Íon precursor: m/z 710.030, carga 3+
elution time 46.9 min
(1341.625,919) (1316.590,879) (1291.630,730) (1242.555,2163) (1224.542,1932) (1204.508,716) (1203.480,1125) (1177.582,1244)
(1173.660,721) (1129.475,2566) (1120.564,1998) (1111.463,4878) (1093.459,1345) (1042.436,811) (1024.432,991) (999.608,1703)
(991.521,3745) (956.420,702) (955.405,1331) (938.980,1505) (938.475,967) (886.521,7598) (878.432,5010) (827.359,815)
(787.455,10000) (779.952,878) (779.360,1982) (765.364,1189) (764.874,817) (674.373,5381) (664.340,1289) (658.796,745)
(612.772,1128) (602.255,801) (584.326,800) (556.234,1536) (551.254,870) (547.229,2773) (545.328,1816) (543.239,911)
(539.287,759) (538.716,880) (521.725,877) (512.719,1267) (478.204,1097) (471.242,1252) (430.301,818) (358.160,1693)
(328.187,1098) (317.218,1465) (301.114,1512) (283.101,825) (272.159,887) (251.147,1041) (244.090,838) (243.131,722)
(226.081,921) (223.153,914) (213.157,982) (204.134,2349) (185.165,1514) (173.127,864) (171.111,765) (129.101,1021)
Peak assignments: 204.134 [y_2]; 317.218 [y_3]; 430.301 [y_4]; 545.328 [y_5]; 674.373 [y_6]; 787.455 [y_7]; 886.521 [y_8]; 999.608 [y_9]; 1173.660 [y_11]; 827.359 [b_8]; 955.405 [b_9]; 478.204 [b_9++]; 1042.436 [b_10]; 521.725 [b_10++]; 1129.475 [b_11]; 1242.555 [b_12]; 1341.625 [b_13]; 129.101 [y_1-H2O]; 1024.432 [b_10-H2O]; 512.719 [b_10-H2O++]; 1111.463 [b_11-H2O]; 556.234 [b_11-H2O++]; 1224.542 [b_12-H2O]; 612.772 [b_12-H2O++]; 171.111 [int(IG)]; 185.165 [int(LV-CO)]; 213.157 [int(LV)]; 223.153 [int(IH-CO)]; 243.131 [int(LE)]; 251.147 [int(IH)]; 358.160 [int(LED)]; 471.242 [int(LEDL)]
Sequence: DGSTIHDTQSSLVLEDLIGK (0.99)
Mods: none
Elemental formula: C90H150N24O35
Cleavages seen: 11 of 19

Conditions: enzyme=trypsin. Acquired on LTQ Orbitrap Elite with HCD.